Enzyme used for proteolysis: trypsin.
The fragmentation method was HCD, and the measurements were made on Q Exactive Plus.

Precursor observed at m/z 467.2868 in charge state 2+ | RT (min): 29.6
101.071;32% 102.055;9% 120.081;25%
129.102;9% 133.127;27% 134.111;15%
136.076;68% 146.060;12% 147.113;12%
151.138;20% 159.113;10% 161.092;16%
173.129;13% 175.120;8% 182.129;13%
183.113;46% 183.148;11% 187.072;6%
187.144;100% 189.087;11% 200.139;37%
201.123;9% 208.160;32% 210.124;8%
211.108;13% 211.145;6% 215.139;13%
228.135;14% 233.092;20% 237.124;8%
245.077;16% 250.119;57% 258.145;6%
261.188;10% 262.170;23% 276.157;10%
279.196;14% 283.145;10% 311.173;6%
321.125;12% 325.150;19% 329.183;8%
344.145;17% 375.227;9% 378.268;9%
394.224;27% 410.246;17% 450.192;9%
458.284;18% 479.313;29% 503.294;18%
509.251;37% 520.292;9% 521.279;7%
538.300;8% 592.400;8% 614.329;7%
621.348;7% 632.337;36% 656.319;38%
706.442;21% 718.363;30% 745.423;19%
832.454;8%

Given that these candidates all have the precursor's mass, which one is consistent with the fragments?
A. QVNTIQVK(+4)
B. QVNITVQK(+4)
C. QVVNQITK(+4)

Candidate B: QVNITVQK(+4).

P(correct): 0.99
Matched peaks:
101.07: a1
133.13: y1-H2O
134.11: y1-NH3
151.14: y1
200.14: a2
210.12: b2-H2O
211.11: b2-NH3
228.14: b2
261.19: y2-H2O
262.17: y2-NH3
279.20: y2
311.17: internal NIT-H2O
325.15: b3-NH3
329.18: internal NIT
378.27: y3
458.28: precursor-H2O++
479.31: y4
538.30: b5-H2O
592.40: y5
706.44: y6